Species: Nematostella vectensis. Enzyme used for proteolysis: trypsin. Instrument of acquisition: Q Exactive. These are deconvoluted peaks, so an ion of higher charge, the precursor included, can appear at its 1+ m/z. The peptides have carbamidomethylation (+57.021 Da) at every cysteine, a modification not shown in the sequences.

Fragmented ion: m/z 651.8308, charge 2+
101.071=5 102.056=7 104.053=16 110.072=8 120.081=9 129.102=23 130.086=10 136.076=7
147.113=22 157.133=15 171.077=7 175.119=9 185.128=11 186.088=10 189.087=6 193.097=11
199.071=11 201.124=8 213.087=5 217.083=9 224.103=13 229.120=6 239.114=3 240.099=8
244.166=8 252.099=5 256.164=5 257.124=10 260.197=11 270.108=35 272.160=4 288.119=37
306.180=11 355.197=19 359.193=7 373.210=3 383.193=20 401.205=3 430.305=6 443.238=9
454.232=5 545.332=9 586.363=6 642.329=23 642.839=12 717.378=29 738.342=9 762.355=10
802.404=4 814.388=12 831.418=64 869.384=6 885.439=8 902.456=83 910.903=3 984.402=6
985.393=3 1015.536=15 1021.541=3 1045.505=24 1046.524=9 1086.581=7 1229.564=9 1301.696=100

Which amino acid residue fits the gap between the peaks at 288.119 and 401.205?
The distance between the peaks is 113.086, which fits the residue mass of leucine or isoleucine (L/I), 113.084.

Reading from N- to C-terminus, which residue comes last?
Lysine [K].

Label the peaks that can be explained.
147.113 (y1), 260.197 (y2), 430.305 (y4), 545.332 (y5), 717.378 (y7), 359.193 (y7^2), 831.418 (y8), 902.456 (y9), 1015.536 (y10), 1086.581 (y11), 217.083 (b2), 288.119 (b3), 401.205 (b4), 129.102 (y1-H2O), 130.086 (y1-NH3), 814.388 (y8-NH3), 885.439 (y9-NH3), 199.071 (b2-H2O), 270.108 (b3-H2O), 383.193 (b4-H2O), 454.232 (b5-H2O), 102.056 (a1), 189.087 (a2), 373.210 (a4), 157.133 (internal-AL-CO), 185.128 (internal-AL), 186.088 (internal-AN), 256.164 (internal-ALA), 272.160 (internal-SAL)

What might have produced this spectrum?
ESALANGDDAVLK 99%

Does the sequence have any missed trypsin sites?
No site was missed.